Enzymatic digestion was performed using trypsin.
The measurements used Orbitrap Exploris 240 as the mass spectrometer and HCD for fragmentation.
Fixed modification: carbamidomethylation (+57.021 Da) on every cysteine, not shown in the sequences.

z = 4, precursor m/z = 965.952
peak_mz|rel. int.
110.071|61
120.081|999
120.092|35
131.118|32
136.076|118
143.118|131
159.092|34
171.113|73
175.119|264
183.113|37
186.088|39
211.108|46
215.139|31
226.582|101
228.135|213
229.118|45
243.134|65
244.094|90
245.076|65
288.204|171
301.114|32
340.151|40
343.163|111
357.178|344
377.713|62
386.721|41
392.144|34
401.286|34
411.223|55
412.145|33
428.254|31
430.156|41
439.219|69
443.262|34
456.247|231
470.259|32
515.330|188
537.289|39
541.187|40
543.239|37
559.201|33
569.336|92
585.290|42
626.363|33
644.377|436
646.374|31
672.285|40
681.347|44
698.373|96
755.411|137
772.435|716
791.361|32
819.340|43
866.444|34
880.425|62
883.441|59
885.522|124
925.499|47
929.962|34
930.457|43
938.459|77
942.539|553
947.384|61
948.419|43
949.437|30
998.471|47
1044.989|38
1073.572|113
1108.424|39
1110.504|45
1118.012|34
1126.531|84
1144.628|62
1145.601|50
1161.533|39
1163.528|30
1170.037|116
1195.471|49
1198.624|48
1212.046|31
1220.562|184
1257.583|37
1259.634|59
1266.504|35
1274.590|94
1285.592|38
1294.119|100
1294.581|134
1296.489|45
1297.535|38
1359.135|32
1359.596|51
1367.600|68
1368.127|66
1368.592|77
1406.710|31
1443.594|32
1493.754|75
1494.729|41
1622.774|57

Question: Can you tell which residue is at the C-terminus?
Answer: Arginine (R).

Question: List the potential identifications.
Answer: LNEVLEGQDEFFTSYDDVHESFDAMGLQENLLR (prob. 0.99)

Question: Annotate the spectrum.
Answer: imm H (110.071), imm F (120.081), imm Y (136.076), int. GL-CO (143.118), int. GL (171.113), y1 (175.119), int. GQ (186.088), b2-NH3 (211.108), int. LE-CO (215.139), b2 (228.135), int. EV (229.118), int. LE (243.134), int. NE (244.094), int. DE (245.076), y2 (288.204), int. GQD (301.114), b3-NH3 (340.151), int. NEV (343.163), b3 (357.178), y6-H2O++ (377.713), y6++ (386.721), int. DEF (392.144), y3 (401.286), a4 (428.254), int. EGQD (430.156), b4-NH3 (439.219), y7++ (443.262), b4 (456.247), int. ENLL (470.259), y4 (515.330), y9++ (537.289), b5 (569.336), y5-H2O (626.363), y5 (644.377), b6-NH3 (681.347), b6 (698.373), y6-NH3 (755.411), y6 (772.435), y15++ (880.425), b8 (883.441), y7 (885.522), y8-NH3 (925.499), y16++ (929.962), y16++ isotope (930.457), y8 (942.539), b9 (998.471), y18++ (1044.989), y9 (1073.572), b10-NH3 (1110.504), y19-NH3++ (1118.012), y19++ (1126.531), y10 (1144.628), y20-NH3++ (1161.533), y20++ (1170.037), y21-NH3++ (1212.046), y21++ (1220.562), b11-NH3 (1257.583), y11 (1259.634), b11 (1274.590), y22-NH3++ (1285.592), y23-NH3++ (1359.135), y12 (1406.710), y13 (1493.754), y14 (1622.774)

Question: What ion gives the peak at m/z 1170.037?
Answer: That peak, m/z 1170.037, is y20++: the last 20 residues (SYDDVHESFDAMGLQENLLR), charge 2+.

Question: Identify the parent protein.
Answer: Eukaryotic initiation factor 4A-1 (EIF4A1, P41376), residues 20 to 52 (not unique: other genes encoding it, 2).

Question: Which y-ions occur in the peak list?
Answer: y1, y2, y3, y4, y5, y6, y7, y8, y9, y10, y11, y12, y13, y14, y15, y16, y18, y19, y20 and y21.